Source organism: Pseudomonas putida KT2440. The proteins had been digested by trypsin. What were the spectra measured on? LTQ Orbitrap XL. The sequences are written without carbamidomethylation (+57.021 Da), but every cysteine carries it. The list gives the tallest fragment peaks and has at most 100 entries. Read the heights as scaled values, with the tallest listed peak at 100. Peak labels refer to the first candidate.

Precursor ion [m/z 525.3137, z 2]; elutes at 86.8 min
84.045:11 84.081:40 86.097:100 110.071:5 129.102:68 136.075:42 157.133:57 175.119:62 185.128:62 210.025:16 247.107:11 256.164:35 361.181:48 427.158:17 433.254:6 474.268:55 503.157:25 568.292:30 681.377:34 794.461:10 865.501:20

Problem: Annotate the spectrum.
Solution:
* 84.045 = immonium Q-NH3
* 86.097 = immonium L/I
* 110.071 = immonium H
* 157.133 = a2
* 175.119 = y1
* 185.128 = b2
* 256.164 = b3
* 433.254 = y7++
* 568.292 = y4
* 681.377 = y5
* 794.461 = y6
* 865.501 = y7

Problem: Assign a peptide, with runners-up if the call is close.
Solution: ALALLQQHR
Est. probability: 99%

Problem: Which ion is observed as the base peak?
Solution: m/z 86.097, ion immonium L/I, the immonium ion of leucine or isoleucine.

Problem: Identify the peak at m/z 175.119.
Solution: m/z 175.119 is labelled y1, which refers to the last residue (R), charge 1+.

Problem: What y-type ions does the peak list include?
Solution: y1, y4, y5, y6 and y7.